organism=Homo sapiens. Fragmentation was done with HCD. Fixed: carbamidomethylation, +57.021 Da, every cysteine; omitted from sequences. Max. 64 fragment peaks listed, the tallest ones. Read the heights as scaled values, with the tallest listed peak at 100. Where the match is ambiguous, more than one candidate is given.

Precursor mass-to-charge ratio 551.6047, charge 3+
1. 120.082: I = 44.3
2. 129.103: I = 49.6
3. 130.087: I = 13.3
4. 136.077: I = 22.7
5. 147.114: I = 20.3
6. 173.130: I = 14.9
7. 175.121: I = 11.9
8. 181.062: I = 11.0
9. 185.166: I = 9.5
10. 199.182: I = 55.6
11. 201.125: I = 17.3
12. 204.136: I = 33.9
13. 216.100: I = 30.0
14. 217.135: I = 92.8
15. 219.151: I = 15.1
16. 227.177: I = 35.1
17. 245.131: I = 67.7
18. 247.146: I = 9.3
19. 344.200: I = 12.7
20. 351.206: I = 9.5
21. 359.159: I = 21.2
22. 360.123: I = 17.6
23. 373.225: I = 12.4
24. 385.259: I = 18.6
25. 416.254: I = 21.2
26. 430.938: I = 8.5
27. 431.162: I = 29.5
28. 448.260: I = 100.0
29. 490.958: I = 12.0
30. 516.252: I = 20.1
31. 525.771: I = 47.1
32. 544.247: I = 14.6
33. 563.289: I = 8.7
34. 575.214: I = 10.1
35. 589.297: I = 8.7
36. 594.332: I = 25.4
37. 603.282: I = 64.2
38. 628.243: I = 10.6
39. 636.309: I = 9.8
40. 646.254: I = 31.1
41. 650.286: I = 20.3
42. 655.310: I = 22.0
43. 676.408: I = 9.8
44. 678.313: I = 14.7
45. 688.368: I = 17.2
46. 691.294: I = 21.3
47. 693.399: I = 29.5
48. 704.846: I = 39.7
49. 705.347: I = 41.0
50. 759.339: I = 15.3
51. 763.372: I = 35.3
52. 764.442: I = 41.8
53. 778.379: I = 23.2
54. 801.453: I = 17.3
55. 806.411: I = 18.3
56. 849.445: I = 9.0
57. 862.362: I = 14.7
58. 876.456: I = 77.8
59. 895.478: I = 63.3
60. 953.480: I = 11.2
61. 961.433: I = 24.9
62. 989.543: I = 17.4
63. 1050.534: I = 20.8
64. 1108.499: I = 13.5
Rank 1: PFVGSDPFKDDPFGK
How sure: 99%
Mods: none
Molecular formula: C78H109N17O23
Calculated monoisotopic mass: 1651.7882 Da
Precursor mass error: +2.4 ppm
Intensity explained: 47%
Protein match: Epidermal growth factor receptor substrate 15 (EPS15, P42566)
Residues: 624-638
Species: Homo sapiens
Peak labels: 120.082 = imm. F | 129.103 = y1-H2O | 130.087 = y1-NH3 | 147.114 = y1 | 204.136 = y2 | 217.135 = a2 | 245.131 = b2 | 344.200 = b3 | 351.206 = y3 | 359.159 = KDD internal | 373.225 = PFK internal | 448.260 = y4 | 525.771 = y9 2+ | 563.289 = y5 | 603.282 = b6 | 655.310 = y12 2+ | 678.313 = y6 | 704.846 = y13 2+ | 705.347 = y13 2+ isotope | 778.379 = y14 2+ | 806.411 = y7 | 953.480 = y8 | 1050.534 = y9